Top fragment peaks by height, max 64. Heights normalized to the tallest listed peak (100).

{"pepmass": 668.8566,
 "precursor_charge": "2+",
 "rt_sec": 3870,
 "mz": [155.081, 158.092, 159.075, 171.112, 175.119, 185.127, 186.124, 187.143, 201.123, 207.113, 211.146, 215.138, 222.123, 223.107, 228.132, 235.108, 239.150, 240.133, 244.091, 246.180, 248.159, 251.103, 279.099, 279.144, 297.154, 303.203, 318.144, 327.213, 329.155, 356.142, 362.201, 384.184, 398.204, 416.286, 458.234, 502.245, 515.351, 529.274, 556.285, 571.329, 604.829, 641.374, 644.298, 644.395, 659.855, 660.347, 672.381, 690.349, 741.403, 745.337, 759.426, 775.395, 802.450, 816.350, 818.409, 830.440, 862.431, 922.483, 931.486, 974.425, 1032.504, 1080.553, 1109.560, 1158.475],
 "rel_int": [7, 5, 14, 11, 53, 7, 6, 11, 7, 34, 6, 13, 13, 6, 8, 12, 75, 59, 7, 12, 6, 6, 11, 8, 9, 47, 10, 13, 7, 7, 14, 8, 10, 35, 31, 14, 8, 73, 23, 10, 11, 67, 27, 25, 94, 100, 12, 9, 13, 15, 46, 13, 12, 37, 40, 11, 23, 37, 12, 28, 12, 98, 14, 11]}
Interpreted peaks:
- y2+, 246.18
- y3+, 303.20
- y4+, 416.29
- y5+, 515.35
- y6+, 644.40
- y7+, 759.43
- y8+, 922.48
- y10+, 1080.55
- y11++, 604.83
- y7-H2O+, 741.40
- b2-H2O+, 239.15
- b2-NH3+, 240.13
- b3-NH3+, 297.15
- b4-NH3+, 398.20
- prec-H2O++, 659.86
- prec-NH3++, 660.35
- internal-GT, 159.08
- internal-LG, 171.11
- internal-KG, 186.12
- internal-YD-CO, 251.10
- internal-YD, 279.10
Interpretation: QKGTYDEVLGVK [99%]
Modified residues: none
Formula: C59H97N15O20
Precursor error: -3.6 ppm
Explained intensity: 49%
Bond coverage: 9 of 11
From protein: Taurine ABC transporter, periplasmic taurine-binding protein (tauA, Q5LVM6)
Location: 49-60

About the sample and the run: Species in the dataset: Alteromonas macleodii and Ruegeria pomeroyi DSS-3. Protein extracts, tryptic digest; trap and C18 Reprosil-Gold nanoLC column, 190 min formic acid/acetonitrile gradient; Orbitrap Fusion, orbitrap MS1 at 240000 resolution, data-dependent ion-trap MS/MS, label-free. Recorded for this sample: strain: DSS-3; material: cells; medium: acetate. The peptides result from digestion with trypsin. Instrument used: Orbitrap Fusion.